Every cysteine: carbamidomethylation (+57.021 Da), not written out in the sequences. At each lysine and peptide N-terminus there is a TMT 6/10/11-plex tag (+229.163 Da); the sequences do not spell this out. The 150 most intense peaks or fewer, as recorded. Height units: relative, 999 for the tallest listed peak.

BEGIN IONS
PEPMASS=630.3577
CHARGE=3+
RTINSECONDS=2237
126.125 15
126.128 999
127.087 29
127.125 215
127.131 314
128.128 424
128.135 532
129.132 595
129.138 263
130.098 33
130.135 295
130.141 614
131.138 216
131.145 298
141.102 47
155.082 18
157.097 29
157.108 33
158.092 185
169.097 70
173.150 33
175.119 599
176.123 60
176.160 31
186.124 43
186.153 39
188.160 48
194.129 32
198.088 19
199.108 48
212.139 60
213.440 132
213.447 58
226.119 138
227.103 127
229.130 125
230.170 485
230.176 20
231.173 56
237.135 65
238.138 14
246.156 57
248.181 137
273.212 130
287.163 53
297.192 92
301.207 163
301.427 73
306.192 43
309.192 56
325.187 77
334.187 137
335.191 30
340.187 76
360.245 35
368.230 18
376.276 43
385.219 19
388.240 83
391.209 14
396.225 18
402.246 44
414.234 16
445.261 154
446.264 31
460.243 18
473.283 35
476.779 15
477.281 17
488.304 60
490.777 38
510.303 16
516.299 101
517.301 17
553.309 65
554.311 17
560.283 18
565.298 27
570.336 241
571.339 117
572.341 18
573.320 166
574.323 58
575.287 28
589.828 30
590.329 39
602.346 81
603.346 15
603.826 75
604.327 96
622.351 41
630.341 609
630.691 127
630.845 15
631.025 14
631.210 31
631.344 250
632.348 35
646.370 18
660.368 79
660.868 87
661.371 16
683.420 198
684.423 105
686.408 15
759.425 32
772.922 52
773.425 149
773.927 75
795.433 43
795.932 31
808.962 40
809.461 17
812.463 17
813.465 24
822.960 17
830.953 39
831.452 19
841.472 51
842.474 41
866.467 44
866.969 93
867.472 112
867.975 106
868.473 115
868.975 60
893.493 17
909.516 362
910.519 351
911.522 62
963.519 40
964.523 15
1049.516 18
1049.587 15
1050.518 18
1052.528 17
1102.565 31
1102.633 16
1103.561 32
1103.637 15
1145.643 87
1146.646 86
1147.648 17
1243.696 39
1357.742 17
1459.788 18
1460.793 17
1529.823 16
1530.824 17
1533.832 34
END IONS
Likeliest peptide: ASGAGGPPRPELPAGVAR
Match confidence: very strong, 99%
Other contenders: -
Error: +1.6 ppm
Intensity explained: 71%
Backbone bonds with an ion: 14 of 17
Taxon: Mus musculus
Peak annotations: 126.13: reporter ion | 126.13: reporter ion | 127.09: int GP-CO | 127.13: reporter ion | 127.13: reporter ion | 128.13: reporter ion | 128.14: reporter ion | 129.13: reporter ion | 129.14: reporter ion | 130.14: reporter ion | 130.14: reporter ion | 131.14: reporter ion | 131.15: reporter ion | 141.10: int PA-CO | 155.08: int GP | 157.10: int GV | 157.11: y1-H2O | 158.09: y1-NH3 | 169.10: int PA | 175.12: y1 | 176.12: y1 M+1 | 199.11: int PE-CO | 226.12: int PAG | 227.10: int PE | 229.13: y2-NH3 | 230.17: intact tag | 231.17: intact tag M+1 | 246.16: y2 | 273.21: a1 | 301.21: b1 | 325.19: int PAGV | 340.19: int PEL | 360.25: a2 | 385.22: y4-NH3 | 388.24: b2 | 396.23: int PAGVA | 402.25: y4 | 445.26: b3 | 446.26: b3 M+1 | 473.28: y5 | 488.30: a4 | 490.78: b9++ | 516.30: b4 | 517.30: b4 M+1 | 553.31: y6-NH3 | 554.31: y6-NH3 M+1 | 565.30: int PELPAG | 570.34: y6 | 571.34: y6 M+1 | 572.34: y6 M+2 | 573.32: b5 | 574.32: b5 M+1 | 603.83: b11++ | 604.33: b11++ M+1 | 660.37: b12++ | 660.87: b12++ M+1 | 661.37: b12++ M+2 | 683.42: y7 | 684.42: y7 M+1 | 772.92: b15++ | 795.43: y8-NH3 | 812.46: y8 | 909.52: y9 | 910.52: y9 M+1 | 911.52: y9 M+2 | 963.52: b9-NH3 | 964.52: b9-NH3 M+1 | 1145.64: y11-NH3 | 1146.65: y11-NH3 M+1 | 1147.65: y11-NH3 M+2

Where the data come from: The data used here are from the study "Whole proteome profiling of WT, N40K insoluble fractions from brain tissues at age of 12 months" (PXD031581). Organism of origin: Mus musculus. Sample details: run type: fraction series; material: hippocampus; time: 12 months of age; extract: RIPA-insoluble fraction (8 M urea, 2% SDS); tmt mix: wild type and N40K transgenic; fraction: 36. The protease here was trypsin. Acquisition: HCD on Q Exactive HF.